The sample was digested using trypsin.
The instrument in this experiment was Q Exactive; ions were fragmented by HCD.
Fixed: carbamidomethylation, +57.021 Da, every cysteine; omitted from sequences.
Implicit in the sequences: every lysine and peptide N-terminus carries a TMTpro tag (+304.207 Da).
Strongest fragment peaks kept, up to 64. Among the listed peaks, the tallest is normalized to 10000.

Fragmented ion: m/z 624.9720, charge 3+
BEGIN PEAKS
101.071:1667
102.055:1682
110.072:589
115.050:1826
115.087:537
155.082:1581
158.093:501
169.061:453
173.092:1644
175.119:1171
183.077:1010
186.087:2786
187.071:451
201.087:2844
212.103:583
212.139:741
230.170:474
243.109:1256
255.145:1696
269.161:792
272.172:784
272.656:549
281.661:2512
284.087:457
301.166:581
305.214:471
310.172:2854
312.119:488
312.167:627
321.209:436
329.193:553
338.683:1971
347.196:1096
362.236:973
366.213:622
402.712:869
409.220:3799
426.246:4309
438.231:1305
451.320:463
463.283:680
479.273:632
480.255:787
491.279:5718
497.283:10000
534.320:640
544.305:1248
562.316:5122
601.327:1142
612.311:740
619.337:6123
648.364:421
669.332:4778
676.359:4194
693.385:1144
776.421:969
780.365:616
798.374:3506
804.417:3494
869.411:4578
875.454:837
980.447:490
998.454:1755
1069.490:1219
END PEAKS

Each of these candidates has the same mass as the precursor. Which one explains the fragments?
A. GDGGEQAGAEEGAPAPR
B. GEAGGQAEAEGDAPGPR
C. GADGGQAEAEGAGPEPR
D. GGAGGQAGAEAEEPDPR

Candidate B. Counting the matched b and y ions gives 3 for A, 18 for B, 3 for C and 3 for D.

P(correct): 0.99
Ion assignments:
Imm-Q	101.071
Imm-E	102.055
int. GG	115.050
int. PG	155.082
y1-NH3	158.093
int. EG-H2O	169.061
int. EA-CO	173.092
y1	175.119
int. EA-H2O	183.077
int. GQ	186.087
int. EG	187.071
int. EA	201.087
int. GGQ	243.109
y2-NH3	255.145
y2	272.172
whole tag	305.214
y3-NH3	312.167
y3	329.193
b1	362.236
y4-NH3	409.220
y4	426.246
a2	463.283
y5-NH3	480.255
b2	491.279
y5	497.283
a3	534.320
b3-H2O	544.305
b3	562.316
b4-H2O	601.327
y6	612.311
b4	619.337
a5	648.364
y7	669.332
b5	676.359
a6	776.421
y8-H2O	780.365
y8	798.374
b6	804.417
y9	869.411
b7	875.454
y10-H2O	980.447
y10	998.454
y11	1069.490